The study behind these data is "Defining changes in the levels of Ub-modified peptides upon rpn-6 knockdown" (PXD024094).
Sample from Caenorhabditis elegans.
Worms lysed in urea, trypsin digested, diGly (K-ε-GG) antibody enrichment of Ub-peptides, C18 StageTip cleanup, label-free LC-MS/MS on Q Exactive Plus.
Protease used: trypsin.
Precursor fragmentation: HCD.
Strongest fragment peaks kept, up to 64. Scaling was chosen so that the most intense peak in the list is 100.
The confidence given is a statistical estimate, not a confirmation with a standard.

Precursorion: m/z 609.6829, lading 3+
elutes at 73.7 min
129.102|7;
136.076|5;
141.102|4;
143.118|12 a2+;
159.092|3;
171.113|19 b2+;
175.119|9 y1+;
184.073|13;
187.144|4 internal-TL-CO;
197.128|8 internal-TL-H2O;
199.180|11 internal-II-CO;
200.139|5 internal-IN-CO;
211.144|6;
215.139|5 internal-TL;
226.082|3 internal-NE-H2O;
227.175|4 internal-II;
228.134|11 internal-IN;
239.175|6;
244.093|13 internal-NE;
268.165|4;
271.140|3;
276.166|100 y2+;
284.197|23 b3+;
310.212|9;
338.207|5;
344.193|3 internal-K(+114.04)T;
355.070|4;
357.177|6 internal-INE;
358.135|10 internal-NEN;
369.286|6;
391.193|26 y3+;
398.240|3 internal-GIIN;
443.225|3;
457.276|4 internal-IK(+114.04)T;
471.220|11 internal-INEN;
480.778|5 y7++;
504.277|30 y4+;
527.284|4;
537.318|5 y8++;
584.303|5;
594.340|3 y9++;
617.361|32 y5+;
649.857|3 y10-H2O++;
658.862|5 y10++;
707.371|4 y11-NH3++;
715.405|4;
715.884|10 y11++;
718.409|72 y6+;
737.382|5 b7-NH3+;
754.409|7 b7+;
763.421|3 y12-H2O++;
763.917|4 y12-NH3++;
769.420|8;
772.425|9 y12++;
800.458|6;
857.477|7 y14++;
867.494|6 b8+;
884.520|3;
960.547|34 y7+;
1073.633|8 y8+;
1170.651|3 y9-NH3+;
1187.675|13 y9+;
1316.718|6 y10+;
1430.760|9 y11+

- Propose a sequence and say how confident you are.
  IGIINENIK(+114.04)TLIDTR [0.99]

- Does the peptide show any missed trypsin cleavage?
  Count: 0.

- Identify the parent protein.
  Calponin-homology (CH) domain-containing protein (fln-2, D0VWL6), residues 3363 to 3377.

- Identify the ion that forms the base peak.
  Peak at m/z 276.166, assigned y2+: the last 2 residues (TR), charge 1+.

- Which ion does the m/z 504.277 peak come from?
  m/z 504.277 is assigned as y4+, that is, the last 4 residues (IDTR), charge 1+.